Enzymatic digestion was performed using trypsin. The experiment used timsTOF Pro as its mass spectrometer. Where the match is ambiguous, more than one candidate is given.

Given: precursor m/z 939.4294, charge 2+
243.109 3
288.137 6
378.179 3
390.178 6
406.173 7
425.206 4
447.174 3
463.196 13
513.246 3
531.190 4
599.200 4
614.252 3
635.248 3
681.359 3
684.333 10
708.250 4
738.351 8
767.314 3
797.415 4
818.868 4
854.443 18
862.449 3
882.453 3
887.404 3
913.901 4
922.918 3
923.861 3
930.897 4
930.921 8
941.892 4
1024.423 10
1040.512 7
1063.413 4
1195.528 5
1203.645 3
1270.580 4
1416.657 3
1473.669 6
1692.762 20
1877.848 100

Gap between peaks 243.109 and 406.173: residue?
With a residue mass of 163.063, tyrosine (Y) matches the gap of 163.064.

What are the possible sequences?
NAGYGPDYWGLTASYSR (confidence 0.99)

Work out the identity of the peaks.
ion	m/z
b3	243.109
a4	378.179
b4	406.173
y3	425.206
b5	463.196
y6	684.333
y7	797.415
y8	854.443
precursor-NH3++	930.921
b9	1024.423
y9	1040.512
b10-H2O	1063.413
y15	1692.762
precursor	1877.848